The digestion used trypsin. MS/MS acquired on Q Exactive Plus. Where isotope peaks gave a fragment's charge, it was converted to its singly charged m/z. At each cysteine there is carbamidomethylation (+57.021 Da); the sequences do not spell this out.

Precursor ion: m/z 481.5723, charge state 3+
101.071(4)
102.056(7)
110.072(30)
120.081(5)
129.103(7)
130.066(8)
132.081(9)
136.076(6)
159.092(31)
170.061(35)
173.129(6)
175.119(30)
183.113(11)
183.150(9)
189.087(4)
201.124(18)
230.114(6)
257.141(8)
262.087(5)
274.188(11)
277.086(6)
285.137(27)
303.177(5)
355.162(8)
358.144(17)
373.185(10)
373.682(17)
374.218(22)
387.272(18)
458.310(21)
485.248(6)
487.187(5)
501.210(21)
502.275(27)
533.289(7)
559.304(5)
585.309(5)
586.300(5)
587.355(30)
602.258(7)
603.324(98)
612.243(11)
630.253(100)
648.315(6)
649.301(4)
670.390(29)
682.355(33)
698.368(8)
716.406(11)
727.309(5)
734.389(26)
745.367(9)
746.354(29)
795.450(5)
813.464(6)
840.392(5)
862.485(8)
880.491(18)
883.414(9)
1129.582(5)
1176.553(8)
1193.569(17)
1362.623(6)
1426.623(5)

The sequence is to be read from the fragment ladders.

The 3+ precursor at m/z 481.5723 corresponds to a neutral mass of 1441.695 Da.

y-ion series, C-terminus onward, starting at 19.018 (water plus a proton):
y1 175.119: +156.101 = R
y2 303.177: +128.058 = Q
y3 374.218: +71.041 = A
y4 502.275: +128.057 = Q
y5 603.324: +101.049 = T
y6 716.406: +113.082 = L/I
y7 813.464: +97.058 = P
Beyond the last y ion, up to the whole peptide (MH+): 629.24 = a gap (residues unknown)

The b series is read from the N-terminus and starts from a proton (1.007):
b2 285.137: +284.130 = possibly F + H (order not shown)
b4 501.210: +216.073 = possibly D + T, or E + S (order not shown)
b5 630.253: +129.043 = E
b6 727.309: +97.056 = P
b7 840.392: +113.083 = L/I

So far the sequence reads [gap 284.130][gap 216.073]EPLTQAQR, with masses in place of the unread parts. L is written for L/I.

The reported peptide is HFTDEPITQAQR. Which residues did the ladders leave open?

- HF: calculated 284.127, observed 284.130
- TD: calculated 216.075, observed 216.073
Total: 1441.695 Da calculated, 1441.695 Da from the precursor.

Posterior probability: 99%
Identified fragments: 101.071 = immonium Q | 102.056 = immonium E | 110.072 = immonium H | 120.081 = immonium F | 175.119 = y(1) | 230.114 = int TQ | 257.141 = a(2) | 285.137 = b(2) | 303.177 = y(2) | 374.218 = y(3) | 485.248 = y(4)-NH3 | 501.210 = b(4) | 502.275 = y(4) | 585.309 = y(5)-H2O | 586.300 = y(5)-NH3 | 602.258 = a(5) | 603.324 = y(5) | 612.243 = b(5)-H2O | 630.253 = b(5) | 716.406 = y(6) | 727.309 = b(6) | 795.450 = y(7)-H2O | 813.464 = y(7) | 840.392 = b(7)